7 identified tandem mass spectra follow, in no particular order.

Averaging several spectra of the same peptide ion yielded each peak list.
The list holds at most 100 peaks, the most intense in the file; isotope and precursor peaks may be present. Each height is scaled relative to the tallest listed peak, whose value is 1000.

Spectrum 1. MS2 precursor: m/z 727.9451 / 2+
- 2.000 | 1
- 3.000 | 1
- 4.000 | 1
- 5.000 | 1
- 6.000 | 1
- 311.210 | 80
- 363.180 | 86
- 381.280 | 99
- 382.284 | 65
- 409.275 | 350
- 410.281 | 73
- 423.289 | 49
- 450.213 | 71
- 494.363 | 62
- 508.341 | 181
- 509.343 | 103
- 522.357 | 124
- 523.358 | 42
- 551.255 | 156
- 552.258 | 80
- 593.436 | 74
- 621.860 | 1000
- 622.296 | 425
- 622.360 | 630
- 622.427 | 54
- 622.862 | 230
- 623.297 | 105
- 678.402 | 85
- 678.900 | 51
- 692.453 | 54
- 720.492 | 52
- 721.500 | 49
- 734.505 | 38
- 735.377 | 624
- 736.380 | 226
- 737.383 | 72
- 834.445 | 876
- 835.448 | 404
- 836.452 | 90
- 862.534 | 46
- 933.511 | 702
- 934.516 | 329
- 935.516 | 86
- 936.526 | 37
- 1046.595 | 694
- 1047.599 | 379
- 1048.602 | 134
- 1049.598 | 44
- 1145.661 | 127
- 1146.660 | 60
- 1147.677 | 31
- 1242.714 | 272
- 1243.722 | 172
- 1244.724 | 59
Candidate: VLPVLVVLATSSEK
Assignment confidence: 0.99
Bond coverage: 11 of 13
Order not fixed by the main ion series: S12-K14
Ion assignments: 363.18 is y(3), 381.28 is a(4), 409.28 is b(4), 410.28 is b(4) M+1, 423.29 is internal LPVL, 450.21 is y(4), 494.36 is a(5), 508.34 is internal PVLVV, 509.34 is internal PVLVV M+1, 522.36 is b(5), 523.36 is b(5) M+1, 551.26 is y(5), 552.26 is y(5) M+1, 621.86 is y(12)(2+), 622.30 is y(6), 622.36 is y(12)(2+) M+1, 622.86 is y(12)(2+) M+2, 678.40 is y(13)(2+), 678.90 is y(13)(2+) M+1, 720.49 is b(7), 735.38 is y(7), 736.38 is y(7) M+1, 737.38 is y(7) M+2, 834.45 is y(8), 835.45 is y(8) M+1, 836.45 is y(8) M+2, 933.51 is y(9), 934.52 is y(9) M+1, 935.52 is y(9) M+2, 936.53 is y(9) M+3, 1046.60 is y(10), 1047.60 is y(10) M+1, 1048.60 is y(10) M+2, 1049.60 is y(10) M+3, 1145.66 is y(11), 1146.66 is y(11) M+1, 1147.68 is y(11) M+2, 1242.71 is y(12), 1243.72 is y(12) M+1, 1244.72 is y(12) M+2

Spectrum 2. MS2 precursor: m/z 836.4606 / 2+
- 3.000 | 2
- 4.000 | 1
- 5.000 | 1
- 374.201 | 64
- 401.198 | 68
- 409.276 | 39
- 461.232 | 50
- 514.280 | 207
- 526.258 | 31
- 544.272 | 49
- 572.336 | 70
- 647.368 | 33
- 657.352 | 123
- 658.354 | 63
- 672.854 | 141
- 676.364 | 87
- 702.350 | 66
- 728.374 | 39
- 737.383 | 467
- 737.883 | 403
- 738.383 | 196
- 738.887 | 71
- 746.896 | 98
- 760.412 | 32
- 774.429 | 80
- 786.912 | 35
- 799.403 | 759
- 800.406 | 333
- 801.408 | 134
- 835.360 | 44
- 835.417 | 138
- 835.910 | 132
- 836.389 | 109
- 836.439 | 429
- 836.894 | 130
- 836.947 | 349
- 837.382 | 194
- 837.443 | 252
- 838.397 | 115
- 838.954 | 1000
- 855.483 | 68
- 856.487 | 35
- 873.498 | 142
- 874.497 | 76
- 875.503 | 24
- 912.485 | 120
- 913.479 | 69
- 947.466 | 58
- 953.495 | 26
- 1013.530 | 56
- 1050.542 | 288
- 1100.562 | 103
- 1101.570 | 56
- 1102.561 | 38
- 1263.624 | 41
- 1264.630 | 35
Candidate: VVPLYSTLPPAMQQK
Assignment confidence: 0.99
Bond coverage: 8 of 14
Order not fixed by the main ion series: P3-L4, P10-K15
Ion assignments: 374.20 is internal PLY, 409.28 is b(4), 461.23 is internal PLYS, 572.34 is b(5), 702.35 is y(6), 728.37 is y(13)-18(2+), 737.38 is y(13)(2+), 737.88 is y(13)(2+) M+1, 738.38 is y(13)(2+) M+2, 738.89 is y(13)(2+) M+3, 760.41 is b(7), 786.91 is y(14)(2+), 799.40 is y(7), 800.41 is y(7) M+1, 801.41 is y(7) M+2, 836.44 is prec(2+), 836.95 is prec(2+) M+1, 837.44 is prec(2+) M+2, 855.48 is b(8)-18, 856.49 is b(8)-18 M+1, 873.50 is b(8), 874.50 is b(8) M+1, 875.50 is b(8) M+2, 912.49 is y(8), 913.48 is y(8) M+1, 1013.53 is y(9), 1100.56 is y(10), 1101.57 is y(10) M+1, 1102.56 is y(10) M+2, 1263.62 is y(11), 1264.63 is y(11) M+1

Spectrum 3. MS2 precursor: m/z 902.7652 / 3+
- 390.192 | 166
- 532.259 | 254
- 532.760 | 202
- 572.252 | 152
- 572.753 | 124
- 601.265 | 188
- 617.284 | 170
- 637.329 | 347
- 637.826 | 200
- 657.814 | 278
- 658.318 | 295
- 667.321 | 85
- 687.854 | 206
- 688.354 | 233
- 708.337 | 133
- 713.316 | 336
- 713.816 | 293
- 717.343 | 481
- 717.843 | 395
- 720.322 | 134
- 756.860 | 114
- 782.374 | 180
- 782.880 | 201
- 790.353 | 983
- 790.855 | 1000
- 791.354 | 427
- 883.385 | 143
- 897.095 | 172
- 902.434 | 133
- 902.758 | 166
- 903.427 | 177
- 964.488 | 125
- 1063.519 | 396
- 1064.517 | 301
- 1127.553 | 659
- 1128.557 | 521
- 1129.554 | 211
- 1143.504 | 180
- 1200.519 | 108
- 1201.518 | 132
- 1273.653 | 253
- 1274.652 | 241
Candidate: WPLGWPLGGYPGPQGPYYC(+57.02)AVGADK
Assignment confidence: 0.90
Bond coverage: 8 of 24
Order not fixed by the main ion series: W1-G9, P11-G12, P13-Q14, P16-Y17, C19-V21, G22-K25
Ion assignments: 390.19 is y(4), 572.25 is y(10)(2+), 572.75 is y(10)(2+) M+1, 713.32 is y(13)(2+), 713.82 is y(13)(2+) M+1, 720.32 is y(7), 790.35 is y(15)(2+), 790.86 is y(15)(2+) M+1, 791.35 is y(15)(2+) M+2, 883.39 is y(8), 902.76 is prec(3+), 964.49 is b(9), 1127.55 is b(10), 1128.56 is b(10) M+1, 1129.55 is b(10) M+2, 1143.50 is y(10), 1200.52 is y(11), 1201.52 is y(11) M+1

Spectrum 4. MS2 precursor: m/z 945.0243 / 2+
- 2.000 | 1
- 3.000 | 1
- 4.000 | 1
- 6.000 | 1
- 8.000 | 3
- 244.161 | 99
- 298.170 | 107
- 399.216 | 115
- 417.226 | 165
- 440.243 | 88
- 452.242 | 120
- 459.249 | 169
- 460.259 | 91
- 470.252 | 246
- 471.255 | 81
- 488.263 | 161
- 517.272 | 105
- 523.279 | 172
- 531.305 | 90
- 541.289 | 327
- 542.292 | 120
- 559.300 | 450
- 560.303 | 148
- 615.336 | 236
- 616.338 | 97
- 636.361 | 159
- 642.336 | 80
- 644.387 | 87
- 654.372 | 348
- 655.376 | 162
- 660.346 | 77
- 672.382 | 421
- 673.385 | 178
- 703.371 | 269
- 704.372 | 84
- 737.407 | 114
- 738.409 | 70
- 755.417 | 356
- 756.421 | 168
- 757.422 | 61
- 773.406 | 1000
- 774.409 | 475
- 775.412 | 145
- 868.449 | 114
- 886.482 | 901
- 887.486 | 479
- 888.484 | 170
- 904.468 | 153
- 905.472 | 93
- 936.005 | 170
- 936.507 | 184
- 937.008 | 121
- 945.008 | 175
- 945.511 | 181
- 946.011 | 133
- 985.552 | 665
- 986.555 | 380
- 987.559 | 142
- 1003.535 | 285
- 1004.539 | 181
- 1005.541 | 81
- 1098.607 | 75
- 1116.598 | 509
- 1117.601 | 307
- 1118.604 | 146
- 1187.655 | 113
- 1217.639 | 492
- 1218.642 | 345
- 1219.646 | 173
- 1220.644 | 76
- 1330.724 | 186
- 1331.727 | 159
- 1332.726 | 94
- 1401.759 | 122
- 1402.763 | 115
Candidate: TTLTAALTMVLASVGGSAPK
Assignment confidence: 0.99
Bond coverage: 11 of 19
Order not fixed by the main ion series: T1-T4, T8-M9, V14-G15, G16-A18, P19-K20
Ion assignments: 244.16 is y(2), 298.17 is b(3)-18, 399.22 is b(4)-18, 417.23 is b(4), 459.25 is y(5), 460.26 is y(5) M+1, 470.25 is b(5)-18, 471.26 is b(5)-18 M+1, 488.26 is b(5), 531.31 is a(6), 541.29 is b(6)-18, 542.29 is b(6)-18 M+1, 559.30 is b(6), 560.30 is b(6) M+1, 615.34 is y(7), 616.34 is y(7) M+1, 644.39 is a(7), 654.37 is b(7)-18, 655.38 is b(7)-18 M+1, 672.38 is b(7), 673.39 is b(7) M+1, 755.42 is b(8)-18, 756.42 is b(8)-18 M+1, 757.42 is b(8)-18 M+2, 773.41 is y(9), 774.41 is y(9) M+1, 775.41 is y(9) M+2, 886.48 is y(10), 887.49 is y(10) M+1, 888.48 is y(10) M+2, 904.47 is b(9), 905.47 is b(9) M+1, 936.01 is prec-18(2+), 936.51 is prec-18(2+) M+1, 937.01 is prec-18(2+) M+2, 945.01 is prec(2+), 945.51 is prec(2+) M+1, 946.01 is prec(2+) M+2, 985.55 is y(11), 986.56 is y(11) M+1, 987.56 is y(11) M+2, 1003.54 is b(10), 1004.54 is b(10) M+1, 1005.54 is b(10) M+2, 1098.61 is b(11)-18, 1116.60 is b(11), 1117.60 is b(11) M+1, 1118.60 is b(11) M+2, 1187.66 is b(12), 1217.64 is y(13), 1218.64 is y(13) M+1, 1219.65 is y(13) M+2, 1220.64 is y(13) M+3, 1330.72 is y(14), 1331.73 is y(14) M+1, 1332.73 is y(14) M+2, 1401.76 is y(15), 1402.76 is y(15) M+1

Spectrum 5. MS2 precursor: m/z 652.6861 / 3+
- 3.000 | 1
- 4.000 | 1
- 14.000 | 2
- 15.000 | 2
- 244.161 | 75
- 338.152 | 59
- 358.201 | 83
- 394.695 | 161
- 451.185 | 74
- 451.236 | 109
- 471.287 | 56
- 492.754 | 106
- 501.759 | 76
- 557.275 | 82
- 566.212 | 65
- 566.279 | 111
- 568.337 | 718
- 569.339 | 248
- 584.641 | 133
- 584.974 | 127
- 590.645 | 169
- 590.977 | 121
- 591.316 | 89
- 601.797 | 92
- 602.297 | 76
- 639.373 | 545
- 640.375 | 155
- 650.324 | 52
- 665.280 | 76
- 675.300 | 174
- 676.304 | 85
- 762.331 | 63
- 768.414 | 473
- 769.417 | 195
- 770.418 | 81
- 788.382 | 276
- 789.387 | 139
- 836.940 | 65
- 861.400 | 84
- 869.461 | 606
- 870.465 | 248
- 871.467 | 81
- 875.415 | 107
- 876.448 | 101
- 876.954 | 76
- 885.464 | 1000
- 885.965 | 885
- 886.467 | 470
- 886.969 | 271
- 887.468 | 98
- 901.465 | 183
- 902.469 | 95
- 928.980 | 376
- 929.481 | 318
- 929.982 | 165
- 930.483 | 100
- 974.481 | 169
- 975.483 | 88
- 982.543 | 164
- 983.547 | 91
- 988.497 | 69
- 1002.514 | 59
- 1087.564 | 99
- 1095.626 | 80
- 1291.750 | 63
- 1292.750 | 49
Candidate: VSPEDHPVLLTEAPLNPK
Assignment confidence: 0.99
Bond coverage: 14 of 17
Order not fixed by the main ion series: E4-H6, P17-K18
Ion assignments: 244.16 is y(2), 358.20 is y(3), 471.29 is y(4), 568.34 is y(5), 569.34 is y(5) M+1, 590.65 is y(16)(3+), 590.98 is y(16)(3+) M+1, 591.32 is y(16)(3+) M+2, 639.37 is y(6), 640.38 is y(6) M+1, 650.32 is b(12)-18(2+), 665.28 is b(6), 675.30 is internal PEDHPV, 676.30 is internal PEDHPV M+1, 762.33 is b(7), 768.41 is y(7), 769.42 is y(7) M+1, 770.42 is y(7) M+2, 836.94 is y(15)(2+), 861.40 is b(8), 869.46 is y(8), 870.47 is y(8) M+1, 871.47 is y(8) M+2, 885.46 is y(16)(2+), 885.97 is y(16)(2+) M+1, 886.47 is y(16)(2+) M+2, 886.97 is y(16)(2+) M+3, 928.98 is y(17)(2+), 929.48 is y(17)(2+) M+1, 929.98 is y(17)(2+) M+2, 930.48 is y(17)(2+) M+3, 974.48 is b(9), 975.48 is b(9) M+1, 982.54 is y(9), 983.55 is y(9) M+1, 1087.56 is b(10), 1095.63 is y(10), 1291.75 is y(12), 1292.75 is y(12) M+1

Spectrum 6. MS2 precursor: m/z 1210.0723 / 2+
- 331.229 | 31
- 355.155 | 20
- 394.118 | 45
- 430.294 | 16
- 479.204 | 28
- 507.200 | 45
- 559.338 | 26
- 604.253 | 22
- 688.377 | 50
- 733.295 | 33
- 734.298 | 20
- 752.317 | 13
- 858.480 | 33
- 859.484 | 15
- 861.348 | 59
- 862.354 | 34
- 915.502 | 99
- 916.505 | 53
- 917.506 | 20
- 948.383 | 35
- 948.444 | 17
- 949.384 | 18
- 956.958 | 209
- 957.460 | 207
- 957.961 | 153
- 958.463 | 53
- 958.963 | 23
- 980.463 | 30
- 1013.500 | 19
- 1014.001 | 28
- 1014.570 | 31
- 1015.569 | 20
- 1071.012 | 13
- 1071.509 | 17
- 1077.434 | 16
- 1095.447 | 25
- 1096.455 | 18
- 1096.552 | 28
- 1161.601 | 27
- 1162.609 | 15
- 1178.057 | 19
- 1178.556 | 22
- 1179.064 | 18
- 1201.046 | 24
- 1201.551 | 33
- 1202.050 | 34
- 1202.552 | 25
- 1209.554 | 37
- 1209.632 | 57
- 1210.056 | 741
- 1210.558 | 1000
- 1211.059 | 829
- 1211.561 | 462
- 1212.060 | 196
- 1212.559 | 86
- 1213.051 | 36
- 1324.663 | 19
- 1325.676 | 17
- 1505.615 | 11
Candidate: YDDLPEQSFYM(+15.99)VGGIEEVIAK
Assignment confidence: 0.99
Bond coverage: 16 of 20
Order not fixed by the main ion series: Y1-D2, G14-I15, I19-K21
Ion assignments: 331.23 is y(3), 355.16 is internal PEQ, 394.12 is b(3), 430.29 is y(4), 479.20 is a(4), 507.20 is b(4), 559.34 is y(5), 604.25 is b(5), 688.38 is y(6), 733.30 is b(6), 734.30 is b(6) M+1, 752.32 is internal PEQSFY, 858.48 is y(8), 859.48 is y(8) M+1, 861.35 is b(7), 862.35 is b(7) M+1, 915.50 is y(9), 916.51 is y(9) M+1, 917.51 is y(9) M+2, 948.38 is b(8), 948.44 is y(17)-17(2+), 949.38 is b(8) M+1, 956.96 is y(17)(2+), 957.46 is y(17)(2+) M+1, 957.96 is y(17)(2+) M+2, 958.46 is y(17)(2+) M+3, 1013.50 is y(18)(2+), 1014.00 is y(18)(2+) M+1, 1014.57 is y(10), 1015.57 is y(10) M+1, 1071.01 is y(19)(2+), 1071.51 is y(19)(2+) M+1, 1077.43 is b(9)-18, 1095.45 is b(9), 1096.46 is b(9) M+1, 1161.60 is y(11), 1162.61 is y(11) M+1, 1178.06 is prec-64(2+), 1178.56 is prec-64(2+) M+1, 1179.06 is prec-64(2+) M+2, 1201.05 is prec-18(2+), 1201.55 is prec-18(2+) M+1, 1202.05 is prec-18(2+) M+2, 1202.55 is prec-18(2+) M+3, 1210.06 is prec(2+), 1210.56 is prec(2+) M+1, 1211.06 is prec(2+) M+2, 1211.56 is prec(2+) M+3, 1324.66 is y(12), 1325.68 is y(12) M+1

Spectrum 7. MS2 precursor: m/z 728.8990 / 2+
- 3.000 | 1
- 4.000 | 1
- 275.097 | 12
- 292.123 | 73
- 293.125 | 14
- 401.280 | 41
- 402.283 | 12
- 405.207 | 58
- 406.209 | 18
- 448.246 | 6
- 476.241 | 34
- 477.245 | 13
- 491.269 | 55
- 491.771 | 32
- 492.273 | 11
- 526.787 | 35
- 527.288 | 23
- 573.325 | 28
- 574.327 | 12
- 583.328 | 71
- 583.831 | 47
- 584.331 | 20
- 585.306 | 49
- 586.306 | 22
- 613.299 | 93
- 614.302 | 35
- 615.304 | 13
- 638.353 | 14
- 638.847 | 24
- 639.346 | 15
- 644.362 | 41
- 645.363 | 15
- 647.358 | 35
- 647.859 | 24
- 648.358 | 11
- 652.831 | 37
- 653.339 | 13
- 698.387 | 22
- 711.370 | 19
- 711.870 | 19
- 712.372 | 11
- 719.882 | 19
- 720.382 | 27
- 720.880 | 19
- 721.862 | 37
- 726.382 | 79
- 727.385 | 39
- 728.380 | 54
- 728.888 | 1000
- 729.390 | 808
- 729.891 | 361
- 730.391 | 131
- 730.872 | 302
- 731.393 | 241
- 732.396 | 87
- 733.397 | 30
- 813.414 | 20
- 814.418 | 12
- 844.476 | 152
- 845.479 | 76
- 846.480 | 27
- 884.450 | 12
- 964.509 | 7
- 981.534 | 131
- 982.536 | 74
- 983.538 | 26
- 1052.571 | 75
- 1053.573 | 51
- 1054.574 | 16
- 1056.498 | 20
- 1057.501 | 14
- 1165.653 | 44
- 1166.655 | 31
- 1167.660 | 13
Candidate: YQLAHISAGDLLR
Assignment confidence: 0.99
Bond coverage: 9 of 12
Order not fixed by the main ion series: G9-D10, L11-R13
Ion assignments: 275.10 is b(2)-17, 292.12 is b(2), 293.13 is b(2) M+1, 401.28 is y(3), 402.28 is y(3) M+1, 405.21 is b(3), 406.21 is b(3) M+1, 448.25 is a(4), 476.24 is b(4), 477.25 is b(4) M+1, 491.27 is y(9)(2+), 491.77 is y(9)(2+) M+1, 492.27 is y(9)(2+) M+2, 526.79 is y(10)(2+), 527.29 is y(10)(2+) M+1, 573.33 is y(5), 574.33 is y(5) M+1, 583.33 is y(11)(2+), 583.83 is y(11)(2+) M+1, 584.33 is y(11)(2+) M+2, 585.31 is a(5), 586.31 is a(5) M+1, 613.30 is b(5), 614.30 is b(5) M+1, 615.30 is b(5) M+2, 638.35 is y(12)-18(2+), 638.85 is y(12)-17(2+), 639.35 is y(12)-17(2+) M+1, 644.36 is y(6), 645.36 is y(6) M+1, 647.36 is y(12)(2+), 647.86 is y(12)(2+) M+1, 648.36 is y(12)(2+) M+2, 698.39 is a(6), 719.88 is prec-18(2+), 720.38 is prec-17(2+), 720.88 is prec-17(2+) M+1, 726.38 is b(6), 727.39 is b(6) M+1, 728.89 is prec(2+), 729.39 is prec(2+) M+1, 729.89 is prec(2+) M+2, 730.39 is prec(2+) M+3, 731.39 is y(7), 732.40 is y(7) M+1, 733.40 is y(7) M+2, 813.41 is b(7), 814.42 is b(7) M+1, 844.48 is y(8), 845.48 is y(8) M+1, 846.48 is y(8) M+2, 884.45 is b(8), 964.51 is y(9)-17, 981.53 is y(9), 982.54 is y(9) M+1, 983.54 is y(9) M+2, 1052.57 is y(10), 1053.57 is y(10) M+1, 1054.57 is y(10) M+2, 1056.50 is b(10), 1057.50 is b(10) M+1, 1165.65 is y(11), 1166.66 is y(11) M+1, 1167.66 is y(11) M+2

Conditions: Sample: Zea mays. Fragmented using CID.